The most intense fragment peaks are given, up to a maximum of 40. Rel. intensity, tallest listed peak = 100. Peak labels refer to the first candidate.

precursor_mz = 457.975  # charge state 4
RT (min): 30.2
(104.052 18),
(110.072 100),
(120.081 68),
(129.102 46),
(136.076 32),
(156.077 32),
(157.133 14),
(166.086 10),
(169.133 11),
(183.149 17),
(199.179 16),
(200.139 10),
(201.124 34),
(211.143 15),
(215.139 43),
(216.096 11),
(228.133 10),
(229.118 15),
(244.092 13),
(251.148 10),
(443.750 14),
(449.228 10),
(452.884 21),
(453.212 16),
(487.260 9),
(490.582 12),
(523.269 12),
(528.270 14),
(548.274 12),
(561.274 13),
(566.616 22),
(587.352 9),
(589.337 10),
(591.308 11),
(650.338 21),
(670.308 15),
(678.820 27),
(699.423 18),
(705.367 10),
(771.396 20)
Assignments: 104.05 = M immonium | 110.07 = H immonium | 244.09 = y_2-18 | 452.88 = y_12(3+) | 490.58 = y_13(3+) | 523.27 = b_14(3+) | 528.27 = y_14(3+) | 566.62 = y_15(3+) | 670.31 = y_12-17(2+) | 678.82 = y_12(2+)
Interpretation: MDLLHENGPRPGLHEN
Posterior probability: 90%
Formula: C77H121N25O25S | Monoisotopic mass: 1827.8686 Da | Bond coverage: 5 of 15

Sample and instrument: The sample: run type: standard. How were the ions fragmented? By HCD. These are synthetic peptides, not a digest.